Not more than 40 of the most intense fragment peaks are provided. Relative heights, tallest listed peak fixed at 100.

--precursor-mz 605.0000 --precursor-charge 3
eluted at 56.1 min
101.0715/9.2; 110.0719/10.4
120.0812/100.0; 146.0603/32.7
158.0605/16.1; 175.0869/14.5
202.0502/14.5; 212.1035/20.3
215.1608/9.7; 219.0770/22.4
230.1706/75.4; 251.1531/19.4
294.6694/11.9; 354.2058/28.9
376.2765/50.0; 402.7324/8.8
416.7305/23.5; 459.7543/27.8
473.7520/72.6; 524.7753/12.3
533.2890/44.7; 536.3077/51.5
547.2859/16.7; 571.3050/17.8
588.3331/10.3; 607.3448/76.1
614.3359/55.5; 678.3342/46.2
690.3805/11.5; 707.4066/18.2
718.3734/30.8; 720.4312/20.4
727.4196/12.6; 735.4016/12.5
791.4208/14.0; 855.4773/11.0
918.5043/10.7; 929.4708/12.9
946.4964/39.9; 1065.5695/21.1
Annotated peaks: 120.0812 (immonium F), 212.1035 (internal-PN), 230.1706 (intact tag), 251.1531 (b_2^2+), 294.6694 (b_3^2+), 376.2765 (y_1), 416.7305 (b_5^2+), 473.7520 (b_6^2+), 536.3077 (y_2), 547.2859 (b_7^2+), 571.3050 (b_3-NH3), 588.3331 (b_3), 607.3448 (y_3), 707.4066 (a_4), 718.3734 (b_4-NH3), 720.4312 (y_4), 735.4016 (b_4), 918.5043 (a_6), 929.4708 (b_6-NH3), 946.4964 (b_6)
Peptide: (tmt)-RDSFPNFLAC(cam)K(tmt)
Certainty: 0.99
Not ruled out: -
Modified residues: a TMT 6/10/11-plex tag on the N-terminus, carbamidomethylation on C10 and a TMT 6/10/11-plex tag on K11
Explained intensity: 62%
Bond coverage: 9 of 10
Source protein: NADH dehydrogenase [ubiquinone] 1 beta subcomplex subunit 7 (Ndufb7, Q9CR61)
Location: 71-81
Taxon: Mus musculus
Measured neutral mass: 1811.978 Da
Stretches of unproven order: R1-D2

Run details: The sample analysed here came from Mus musculus. Sample conditions: material: skeletal muscle. Protease: trypsin. The measurements were made on Q Exactive HF.